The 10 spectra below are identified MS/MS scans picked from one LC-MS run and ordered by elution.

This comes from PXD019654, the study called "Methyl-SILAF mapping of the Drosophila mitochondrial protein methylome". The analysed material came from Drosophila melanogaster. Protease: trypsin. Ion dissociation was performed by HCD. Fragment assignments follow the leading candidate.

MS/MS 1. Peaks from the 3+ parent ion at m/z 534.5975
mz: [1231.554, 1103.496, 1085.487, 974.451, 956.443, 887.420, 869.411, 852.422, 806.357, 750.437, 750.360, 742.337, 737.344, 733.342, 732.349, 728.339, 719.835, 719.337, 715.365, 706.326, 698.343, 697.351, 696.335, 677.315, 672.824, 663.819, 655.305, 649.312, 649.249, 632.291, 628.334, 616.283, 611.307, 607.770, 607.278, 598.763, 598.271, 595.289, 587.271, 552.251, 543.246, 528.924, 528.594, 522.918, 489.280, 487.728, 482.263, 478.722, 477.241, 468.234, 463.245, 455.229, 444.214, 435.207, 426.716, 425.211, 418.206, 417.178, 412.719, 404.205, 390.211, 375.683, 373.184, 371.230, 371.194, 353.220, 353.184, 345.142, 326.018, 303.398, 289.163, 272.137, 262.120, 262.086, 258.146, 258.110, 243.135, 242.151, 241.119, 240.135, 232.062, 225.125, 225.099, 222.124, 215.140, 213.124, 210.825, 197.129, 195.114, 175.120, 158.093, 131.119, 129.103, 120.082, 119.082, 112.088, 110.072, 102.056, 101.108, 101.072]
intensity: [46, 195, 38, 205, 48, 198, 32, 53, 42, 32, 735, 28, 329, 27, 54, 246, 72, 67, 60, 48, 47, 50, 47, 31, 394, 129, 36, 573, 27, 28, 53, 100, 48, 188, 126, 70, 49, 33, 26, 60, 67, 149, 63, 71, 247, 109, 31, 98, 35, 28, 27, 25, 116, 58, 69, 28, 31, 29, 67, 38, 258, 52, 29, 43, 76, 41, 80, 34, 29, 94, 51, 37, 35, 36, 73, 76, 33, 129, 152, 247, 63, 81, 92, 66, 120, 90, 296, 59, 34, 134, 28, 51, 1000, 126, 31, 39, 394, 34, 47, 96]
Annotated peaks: 175.120 [y1 +R], 289.163 [y2 +N], 390.211 [y3 +T], 489.280 [y4 +V], 649.312 [y5 +C[Carbamidomethyl]], 750.360 [y6 +T], 375.683 [y6^2+], 887.420 [y7 +H], 444.214 [y7^2+], 974.451 [y8 +S], 487.728 [y8^2+], 1103.496 [y9 +E], 552.251 [y9^2+], 1231.554 [y10 +Q], 616.283 [y10^2+], 672.824 [y11^2+ +L], 737.344 [y12^2+ +E], 258.146 [b2 +KE], 371.230 [b3 +L], 628.334 [b5 +QE], 715.365 [b6 +S], 852.422 [b7 +H], 426.716 [b7^2+], 477.241 [b8^2+ +T], 158.093 [y1-NH3], 272.137 [y2-NH3], 373.184 [y3-NH3], 632.291 [y5-NH3], 732.349 [y6-H2O], 869.411 [y7-H2O], 435.207 [y7-H2O^2+], 956.443 [y8-H2O], 478.722 [y8-H2O^2+], 1085.487 [y9-H2O], 543.246 [y9-H2O^2+], 607.278 [y10-H2O^2+], 607.770 [y10-NH3^2+], 663.819 [y11-H2O^2+], 728.339 [y12-H2O^2+], 240.135 [b2-H2O], 241.119 [b2-NH3], 353.220 [b3-H2O], 482.263 [b4-NH3], 611.307 [b5-NH3], 697.351 [b6-H2O], 698.343 [b6-NH3], 418.206 [b7-NH3^2+], 468.234 [b8-H2O^2+], 598.271 [b10-NH3^2+], 101.108 [a1], 528.594 [p-H2O^3+], 528.924 [p-NH3^3+], 215.140 [int(EL-CO)], 225.099 [int(SH)], 225.125 [int(EL-H2O)], 242.151 [int(LQ)], 243.135 [int(EL)], 258.110 [int(QE)], 262.086 [int(TC[Carbamidomethyl])], 345.142 [int(QES)], 353.184 [int(ELQ-H2O)], 371.194 [int(ELQ)], 101.072 [immonium Q], 102.056 [immonium E], 110.072 [immonium H], 112.088 [immonium R-NH3]
First choice: KELQESHTC[Carbamidomethyl]VTNR 99%
Modified residues: carbamidomethylation on C9
Chemical formula: C64H108N22O24S
Explained intensity: 73%
Neutral mass: 1600.771 Da

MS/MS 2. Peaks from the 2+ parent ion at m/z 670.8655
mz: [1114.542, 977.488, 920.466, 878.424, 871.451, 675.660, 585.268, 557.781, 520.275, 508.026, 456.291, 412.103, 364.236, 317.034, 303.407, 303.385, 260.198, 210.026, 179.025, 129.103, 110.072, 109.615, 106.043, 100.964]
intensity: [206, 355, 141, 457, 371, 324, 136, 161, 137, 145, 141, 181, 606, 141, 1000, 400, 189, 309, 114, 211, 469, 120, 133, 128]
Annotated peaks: 520.275 [y5], 878.424 [y8 +DKD], 977.488 [y9 +V], 557.781 [y10^2+ +H], 364.236 [b3 +ILH], 129.103 [y1-H2O], 110.072 [immonium H]
First choice: ILHVDKDGTNTK 90%
Modified residues: none
Chemical formula: C57H97N17O20
Explained intensity: 36%
Neutral mass: 1339.716 Da

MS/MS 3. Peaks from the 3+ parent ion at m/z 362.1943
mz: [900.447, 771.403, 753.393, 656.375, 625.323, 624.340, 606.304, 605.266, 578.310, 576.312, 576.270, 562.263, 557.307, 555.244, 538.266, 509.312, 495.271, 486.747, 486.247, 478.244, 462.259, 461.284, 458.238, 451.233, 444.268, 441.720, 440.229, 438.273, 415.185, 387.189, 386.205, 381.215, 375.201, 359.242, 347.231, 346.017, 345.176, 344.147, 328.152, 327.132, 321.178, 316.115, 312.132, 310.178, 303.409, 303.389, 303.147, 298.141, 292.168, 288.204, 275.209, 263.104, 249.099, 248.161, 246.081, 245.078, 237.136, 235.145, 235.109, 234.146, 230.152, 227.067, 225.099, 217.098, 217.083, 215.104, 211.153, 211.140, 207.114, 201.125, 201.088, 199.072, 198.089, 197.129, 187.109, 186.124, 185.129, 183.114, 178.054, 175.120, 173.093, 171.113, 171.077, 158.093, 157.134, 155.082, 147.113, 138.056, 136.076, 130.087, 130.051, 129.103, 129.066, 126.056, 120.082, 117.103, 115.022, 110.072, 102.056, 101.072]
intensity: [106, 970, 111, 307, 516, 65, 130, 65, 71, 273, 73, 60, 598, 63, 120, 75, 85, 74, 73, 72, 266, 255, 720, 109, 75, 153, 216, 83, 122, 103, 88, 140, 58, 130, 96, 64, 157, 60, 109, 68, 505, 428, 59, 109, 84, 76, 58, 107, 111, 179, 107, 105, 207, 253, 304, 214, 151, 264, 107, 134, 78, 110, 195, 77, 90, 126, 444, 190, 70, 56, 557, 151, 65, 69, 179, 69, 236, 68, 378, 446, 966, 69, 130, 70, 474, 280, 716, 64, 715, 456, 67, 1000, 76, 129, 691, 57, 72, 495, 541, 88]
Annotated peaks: 147.113 [y1 +K], 234.146 [y2 +S], 321.178 [y3 +S], 458.238 [y4 +H], 557.307 [y5 +V], 656.375 [y6 +V], 771.403 [y7 +D], 386.205 [y7^2+], 900.447 [y8 +E], 486.247 [y9^2+ +A], 185.129 [b2 +IA], 129.103 [y1-H2O], 130.087 [y1-NH3], 440.229 [y4-H2O], 753.393 [y7-H2O], 441.720 [y8-H2O^2+], 157.134 [a2], 312.132 [int(HSS)], 316.115 [int(AED)], 344.147 [int(EDV)], 415.185 [int(AEDV)], 451.233 [int(DVVH)], 102.056 [immonium E], 110.072 [immonium H], 486.747 [y9^2+ isotope]
First choice: IAEDVVHSSK 99%
Modified residues: none
Chemical formula: C46H77N13O17
Explained intensity: 41%
Neutral mass: 1083.561 Da

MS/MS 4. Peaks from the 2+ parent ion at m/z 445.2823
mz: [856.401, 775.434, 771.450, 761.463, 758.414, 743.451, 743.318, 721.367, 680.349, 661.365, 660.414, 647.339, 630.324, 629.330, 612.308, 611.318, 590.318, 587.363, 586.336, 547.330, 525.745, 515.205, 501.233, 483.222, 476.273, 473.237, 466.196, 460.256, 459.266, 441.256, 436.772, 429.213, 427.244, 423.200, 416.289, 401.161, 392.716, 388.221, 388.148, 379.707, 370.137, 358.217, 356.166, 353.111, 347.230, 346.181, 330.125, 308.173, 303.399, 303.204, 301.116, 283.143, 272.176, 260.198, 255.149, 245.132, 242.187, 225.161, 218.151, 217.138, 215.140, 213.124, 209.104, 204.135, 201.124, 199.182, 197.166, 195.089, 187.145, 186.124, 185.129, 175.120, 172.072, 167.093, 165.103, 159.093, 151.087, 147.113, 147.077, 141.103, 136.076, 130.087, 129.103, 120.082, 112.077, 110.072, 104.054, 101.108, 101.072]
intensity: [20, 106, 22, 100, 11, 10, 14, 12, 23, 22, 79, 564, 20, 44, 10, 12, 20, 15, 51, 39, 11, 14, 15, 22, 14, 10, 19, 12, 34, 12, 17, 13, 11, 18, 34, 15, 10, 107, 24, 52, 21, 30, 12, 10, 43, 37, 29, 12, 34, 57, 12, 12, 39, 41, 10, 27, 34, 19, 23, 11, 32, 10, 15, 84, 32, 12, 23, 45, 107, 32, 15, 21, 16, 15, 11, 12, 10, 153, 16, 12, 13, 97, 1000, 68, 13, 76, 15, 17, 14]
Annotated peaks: 147.113 [y1 +K], 204.135 [y2 +G], 303.204 [y3 +V], 416.289 [y4 +L], 547.330 [y5 +M], 660.414 [y6 +L], 761.463 [y7 +T], 587.363 [b5], 743.451 [b7 +VG], 129.103 [y1-H2O], 130.087 [y1-NH3], 186.124 [y2-H2O], 213.124 [b2-NH3], 101.108 [a1], 436.772 [p-NH3^2+], 104.054 [immonium M]
First choice: KTLMLVGK 99%
Modified residues: none
Chemical formula: C40H76N10O10S
Explained intensity: 42%
Neutral mass: 888.550 Da

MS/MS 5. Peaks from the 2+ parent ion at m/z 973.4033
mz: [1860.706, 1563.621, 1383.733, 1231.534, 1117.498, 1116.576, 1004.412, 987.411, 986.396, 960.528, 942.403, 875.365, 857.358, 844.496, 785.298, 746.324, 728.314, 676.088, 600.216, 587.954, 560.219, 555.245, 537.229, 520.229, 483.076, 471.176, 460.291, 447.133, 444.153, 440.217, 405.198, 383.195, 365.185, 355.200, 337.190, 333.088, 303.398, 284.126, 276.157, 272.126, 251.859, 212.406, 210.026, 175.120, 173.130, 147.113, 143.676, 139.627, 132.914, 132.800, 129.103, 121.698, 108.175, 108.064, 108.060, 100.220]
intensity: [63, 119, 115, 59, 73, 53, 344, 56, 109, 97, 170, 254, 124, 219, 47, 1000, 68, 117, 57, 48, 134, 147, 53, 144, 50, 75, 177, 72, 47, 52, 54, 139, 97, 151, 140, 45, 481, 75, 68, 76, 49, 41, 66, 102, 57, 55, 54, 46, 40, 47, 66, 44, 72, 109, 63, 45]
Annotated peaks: 147.113 [y1 +K], 276.157 [y2 +E], 405.198 [y3 +E], 520.229 [y4 +D], 746.324 [y6 +PE], 875.365 [y7 +E], 1004.412 [y8 +E], 1117.498 [y9 +I], 1231.534 [y10 +N], 1563.621 [y13 +GDC[Carbamidomethyl]], 284.126 [b3 +[Gln->pyro-Glu]-QAT], 383.195 [b4 +V], 440.217 [b5 +G], 555.245 [b6 +D], 942.403 [b9 +C[Carbamidomethyl]NI], 129.103 [y1-H2O], 728.314 [y6-H2O], 857.358 [y7-H2O], 986.396 [y8-H2O], 365.185 [b4-H2O], 537.229 [b6-H2O], 355.200 [a4], 272.126 [int(VGD)], 333.088 [int(GDC[Carbamidomethyl])], 447.133 [int(GDC[Carbamidomethyl]N)], 471.176 [int(EPED)], 600.216 [int(PEDEE)]
First choice: [Gln->pyro-Glu]-QATVGDC[Carbamidomethyl]NIEEPEDEEK 99%
Modified residues: cyclisation to pyroglutamate on the N-terminus and carbamidomethylation on C7
Chemical formula: C78H120N20O36S
Explained intensity: 58%
Neutral mass: 1944.792 Da

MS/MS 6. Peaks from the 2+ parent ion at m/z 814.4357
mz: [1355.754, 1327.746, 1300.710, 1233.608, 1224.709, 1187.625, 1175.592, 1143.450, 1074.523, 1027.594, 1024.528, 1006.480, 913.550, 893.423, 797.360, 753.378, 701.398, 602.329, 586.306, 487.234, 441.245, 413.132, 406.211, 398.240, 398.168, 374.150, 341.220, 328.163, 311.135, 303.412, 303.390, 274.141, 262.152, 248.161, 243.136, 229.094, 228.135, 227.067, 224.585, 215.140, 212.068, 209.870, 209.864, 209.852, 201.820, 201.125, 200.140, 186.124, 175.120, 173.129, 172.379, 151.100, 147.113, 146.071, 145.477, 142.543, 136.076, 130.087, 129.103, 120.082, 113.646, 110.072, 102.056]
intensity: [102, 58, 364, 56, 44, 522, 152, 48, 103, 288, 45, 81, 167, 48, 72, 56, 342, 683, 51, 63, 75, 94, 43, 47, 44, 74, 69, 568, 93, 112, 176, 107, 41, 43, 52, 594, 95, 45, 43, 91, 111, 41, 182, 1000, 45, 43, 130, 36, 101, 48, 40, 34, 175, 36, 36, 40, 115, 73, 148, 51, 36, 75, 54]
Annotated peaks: 175.120 [y1 +R], 262.152 [y2 +S], 602.329 [y6], 701.398 [y7 +V], 913.550 [y9 +VI], 1027.594 [y10 +N], 1187.625 [y11 +C[Carbamidomethyl]], 1300.710 [y12 +L], 229.094 [b2 +NN], 328.163 [b3 +V], 441.245 [b4 +L], 212.068 [b2-NH3], 311.135 [b3-NH3], 797.360 [b7-NH3], 374.150 [int(C[Carbamidomethyl]NV)], 487.234 [int(NVLC[Carbamidomethyl])]
First choice: NNVLC[Carbamidomethyl]NVIVPTAASR 99%
Modified residues: carbamidomethylation on C5
Chemical formula: C68H118N22O22S
Explained intensity: 49%
Neutral mass: 1626.857 Da

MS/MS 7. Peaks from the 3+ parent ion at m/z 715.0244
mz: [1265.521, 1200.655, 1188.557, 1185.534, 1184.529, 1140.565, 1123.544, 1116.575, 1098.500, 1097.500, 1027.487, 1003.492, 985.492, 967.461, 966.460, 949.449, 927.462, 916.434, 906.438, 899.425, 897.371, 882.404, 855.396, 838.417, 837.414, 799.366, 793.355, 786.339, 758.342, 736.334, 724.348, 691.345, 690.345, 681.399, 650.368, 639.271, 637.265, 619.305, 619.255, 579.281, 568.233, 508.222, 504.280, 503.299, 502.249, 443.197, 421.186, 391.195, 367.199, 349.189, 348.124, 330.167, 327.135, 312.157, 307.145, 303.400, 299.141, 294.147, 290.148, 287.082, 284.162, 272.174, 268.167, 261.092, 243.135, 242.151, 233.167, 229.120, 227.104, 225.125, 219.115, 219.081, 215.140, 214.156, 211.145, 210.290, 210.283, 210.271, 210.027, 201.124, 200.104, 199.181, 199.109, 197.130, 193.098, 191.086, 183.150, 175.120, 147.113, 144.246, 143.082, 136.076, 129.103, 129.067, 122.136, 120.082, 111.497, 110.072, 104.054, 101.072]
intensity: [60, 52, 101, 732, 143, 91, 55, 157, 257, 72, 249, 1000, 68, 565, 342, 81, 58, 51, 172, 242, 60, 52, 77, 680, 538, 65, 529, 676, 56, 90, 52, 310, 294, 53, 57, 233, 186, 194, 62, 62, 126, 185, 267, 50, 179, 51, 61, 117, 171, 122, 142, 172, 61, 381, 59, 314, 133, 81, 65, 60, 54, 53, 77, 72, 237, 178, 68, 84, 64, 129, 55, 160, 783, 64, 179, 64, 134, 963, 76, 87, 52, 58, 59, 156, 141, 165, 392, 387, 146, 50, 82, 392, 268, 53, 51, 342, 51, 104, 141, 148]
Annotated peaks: 147.113 [y1 +K], 307.145 [y2 +C[Carbamidomethyl]], 421.186 [y3 +N], 508.222 [y4 +S], 637.265 [y5 +E], 736.334 [y6 +V], 793.355 [y7 +G], 906.438 [y8 +I], 1003.492 [y9 +P], 502.249 [y9^2+], 1116.575 [y10 +L], 568.233 [b5], 639.271 [b6 +A], 786.339 [b7 +F], 899.425 [b8 +I], 1027.487 [b9 +Q], 1140.565 [b10 +L], 129.103 [y1-H2O], 619.255 [y5-H2O], 882.404 [b8-NH3], 1123.544 [b10-NH3], 758.342 [a7], 268.167 [int(PIG)], 101.072 [immonium Q], 104.054 [immonium M], 110.072 [immonium H], 120.082 [immonium F]
First choice: MNHNAAFIQLPIGVESNC[Carbamidomethyl]K 99%
Modified residues: carbamidomethylation on C18
Chemical formula: C92H147N27O28S2
Explained intensity: 31%
Neutral mass: 2142.051 Da
Probable co-eluting peptide: ELSMEFADITDR, charge 2, m/z 713.83; its peaks: 175.120 [y1], 243.135 [b2], 290.148 [y2], 330.167 [b3], 391.195 [y3], 504.280 [y4], 619.305 [y5], 690.345 [y6], 837.414 [y7], 966.460 [y8], 1097.500 [y9], 1184.529 [y10]

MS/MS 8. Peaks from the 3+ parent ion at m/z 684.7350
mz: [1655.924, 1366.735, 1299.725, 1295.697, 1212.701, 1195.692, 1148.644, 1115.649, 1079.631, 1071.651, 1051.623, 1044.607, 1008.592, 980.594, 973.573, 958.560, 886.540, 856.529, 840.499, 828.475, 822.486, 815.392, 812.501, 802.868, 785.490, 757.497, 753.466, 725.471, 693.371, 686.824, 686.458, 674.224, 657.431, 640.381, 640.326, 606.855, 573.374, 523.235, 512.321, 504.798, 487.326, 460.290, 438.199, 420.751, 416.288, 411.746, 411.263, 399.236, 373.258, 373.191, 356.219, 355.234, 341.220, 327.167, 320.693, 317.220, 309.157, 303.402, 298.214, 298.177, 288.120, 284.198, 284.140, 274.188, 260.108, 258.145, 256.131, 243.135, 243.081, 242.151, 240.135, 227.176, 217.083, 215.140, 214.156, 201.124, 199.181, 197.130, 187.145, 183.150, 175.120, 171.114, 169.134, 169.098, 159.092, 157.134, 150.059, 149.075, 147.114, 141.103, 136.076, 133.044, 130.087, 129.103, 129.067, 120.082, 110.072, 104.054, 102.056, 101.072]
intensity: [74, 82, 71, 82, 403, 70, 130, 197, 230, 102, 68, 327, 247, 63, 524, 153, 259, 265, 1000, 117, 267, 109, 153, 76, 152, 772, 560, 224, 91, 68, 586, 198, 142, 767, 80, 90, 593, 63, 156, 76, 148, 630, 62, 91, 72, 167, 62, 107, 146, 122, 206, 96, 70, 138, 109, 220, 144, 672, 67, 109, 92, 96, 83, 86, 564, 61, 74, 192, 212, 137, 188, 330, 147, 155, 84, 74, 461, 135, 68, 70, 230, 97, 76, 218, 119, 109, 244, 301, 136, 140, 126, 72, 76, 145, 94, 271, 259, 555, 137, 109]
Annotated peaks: 175.120 [y1 +R], 274.188 [y2 +V], 373.258 [y3 +V], 460.290 [y4 +S], 573.374 [y5 +L], 686.458 [y6 +L], 757.497 [y7 +A], 886.540 [y8 +E], 973.573 [y9 +S], 1044.607 [y10 +A], 1115.649 [y11 +A], 1212.701 [y12 +P], 606.855 [y12^2+], 1299.725 [y13 +S], 399.236 [b3 +RLE], 512.321 [b4 +L], 640.381 [b5 +Q], 320.693 [b5^2+], 753.466 [b6 +I], 840.499 [b7 +S], 420.751 [b7^2+], 1008.592 [b9 +PA], 504.798 [b9^2+], 1079.631 [b10 +A], 1295.697 [b12 +SE], 1366.735 [b13 +A], 822.486 [b7-H2O], 411.746 [b7-H2O^2+], 1148.644 [b11-H2O], 725.471 [a6], 812.501 [a7], 980.594 [a9], 141.103 [int(PA-CO)], 169.098 [int(PA)], 199.181 [int(LL-CO)], 201.124 [int(IS)], 214.156 [int(LQ-CO)], 215.140 [int(LE-CO)], 217.083 [int(SE)], 227.176 [int(LL)], 240.135 [int(PAA)], 242.151 [int(LQ)], 243.135 [int(LE)], 256.131 [int(SPA)], 288.120 [int(ASE)], 298.177 [int(ISP)], 298.214 [int(ALL)], 327.167 [int(SPAA)], 355.234 [int(LQI)], 356.219 [int(LEL)], 101.072 [immonium Q], 102.056 [immonium E]
First choice: RLELQISPAASEALLSVVR 99%
Modified residues: none
Chemical formula: C90H158N26O28
Explained intensity: 63%
Neutral mass: 2051.183 Da

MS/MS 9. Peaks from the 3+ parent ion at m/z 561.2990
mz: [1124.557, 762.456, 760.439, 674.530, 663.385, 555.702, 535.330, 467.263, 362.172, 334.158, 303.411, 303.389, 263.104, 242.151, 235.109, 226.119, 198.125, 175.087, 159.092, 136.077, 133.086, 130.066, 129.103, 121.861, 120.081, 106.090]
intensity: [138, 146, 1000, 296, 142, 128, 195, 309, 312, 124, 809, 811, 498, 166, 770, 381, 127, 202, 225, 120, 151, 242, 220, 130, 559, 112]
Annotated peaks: 535.330 [y4], 663.385 [y5 +Q], 760.439 [y6 +P], 263.104 [b2 +DF], 362.172 [b3 +V], 129.103 [y1-H2O], 235.109 [a2], 198.125 [int(PQ-CO)], 226.119 [int(PQ)], 242.151 [int(QI)], 334.158 [int(FW)], 467.263 [int(PQIQ)], 120.081 [immonium F], 159.092 [immonium W]
First choice: DFVFWNIPQIQFK 90%
Modified residues: none
Chemical formula: C84H116N18O19
Explained intensity: 60%
Neutral mass: 1680.875 Da

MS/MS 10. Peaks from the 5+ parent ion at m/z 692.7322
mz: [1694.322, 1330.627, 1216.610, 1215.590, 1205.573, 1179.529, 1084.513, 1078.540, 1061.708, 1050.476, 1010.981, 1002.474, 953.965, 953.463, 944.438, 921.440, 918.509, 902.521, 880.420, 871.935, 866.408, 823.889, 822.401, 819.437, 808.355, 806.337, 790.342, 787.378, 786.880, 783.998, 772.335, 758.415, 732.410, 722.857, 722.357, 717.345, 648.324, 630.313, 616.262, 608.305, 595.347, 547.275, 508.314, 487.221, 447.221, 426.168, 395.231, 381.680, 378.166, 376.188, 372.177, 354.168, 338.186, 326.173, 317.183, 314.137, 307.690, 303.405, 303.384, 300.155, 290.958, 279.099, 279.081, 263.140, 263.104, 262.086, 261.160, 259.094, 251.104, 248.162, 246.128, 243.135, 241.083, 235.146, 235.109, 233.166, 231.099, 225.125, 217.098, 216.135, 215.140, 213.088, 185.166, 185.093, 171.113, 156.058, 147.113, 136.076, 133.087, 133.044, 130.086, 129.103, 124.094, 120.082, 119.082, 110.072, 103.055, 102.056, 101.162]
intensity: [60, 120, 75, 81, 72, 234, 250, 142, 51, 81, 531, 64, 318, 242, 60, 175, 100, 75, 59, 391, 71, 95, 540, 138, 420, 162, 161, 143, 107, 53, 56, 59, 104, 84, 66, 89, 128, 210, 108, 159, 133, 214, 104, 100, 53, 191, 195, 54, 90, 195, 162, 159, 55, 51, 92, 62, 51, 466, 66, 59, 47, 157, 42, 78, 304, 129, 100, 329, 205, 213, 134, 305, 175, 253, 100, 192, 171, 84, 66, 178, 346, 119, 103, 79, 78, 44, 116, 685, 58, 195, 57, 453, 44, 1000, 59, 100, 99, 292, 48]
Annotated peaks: 147.113 [y1 +K], 248.162 [y2 +T], 395.231 [y3 +F], 508.314 [y4 +L], 595.347 [y5 +S], 732.410 [y6 +H], 819.437 [y7 +S], 918.509 [y8 +V], 1078.540 [y9 +C[Carbamidomethyl]], 1215.590 [y10 +H], 608.305 [y10^2+], 1330.627 [y11 +D], 722.357 [y12^2+ +L], 786.880 [y13^2+ +E], 822.401 [y14^2+ +A], 871.935 [y15^2+ +V], 953.463 [y16^2+ +Y], 1010.981 [y17^2+ +D], 1084.513 [y18^2+ +F], 1205.573 [y20^2+ +EL], 216.135 [b2 +SK], 317.183 [b3 +T], 547.275 [b5 +TE], 648.324 [b6 +T], 808.355 [b7 +C[Carbamidomethyl]], 921.440 [b8 +I], 1050.476 [b9 +E], 1179.529 [b10 +E], 944.438 [b16^2+], 129.103 [y1-H2O], 130.086 [y1-NH3], 1002.474 [y17-NH3^2+], 300.155 [b3-NH3], 630.313 [b6-H2O], 790.342 [b7-H2O], 171.113 [int(VA)], 213.088 [int(TE-H2O)], 215.140 [int(IE-CO)], 225.125 [int(IE-H2O)], 231.099 [int(TE)], 233.166 [int(LF-CO)], 235.109 [int(FD-CO)], 235.146 [int(YV-CO)], 241.083 [int(EE-H2O)], 243.135 [int(IE)], 251.104 [int(DY-CO)], 259.094 [int(EE)], 261.160 [int(LF)], 262.086 [int(TC[Carbamidomethyl])], 263.104 [int(FD)], 263.140 [int(YV)], 279.099 [int(DY)], 338.186 [int(HSL)], 354.168 [int(IEE-H2O)], 372.177 [int(IEE)], 376.188 [int(LFD)], 378.166 [int(DYV)], 426.168 [int(FDY)], 102.056 [immonium E], 110.072 [immonium H], 120.082 [immonium F], 133.044 [immonium C(cam)], 136.076 [immonium Y], 722.857 [y12^2+ isotope], 787.378 [y13^2+ isotope], 953.965 [y16^2+ isotope]
First choice: SKTTETC[Carbamidomethyl]IEELFDYVAELDHC[Carbamidomethyl]VSHSLFTK 99%
Modified residues: carbamidomethylation on C7 and carbamidomethylation on C21
Chemical formula: C151H231N37O52S2
Explained intensity: 83%
Neutral mass: 3458.625 Da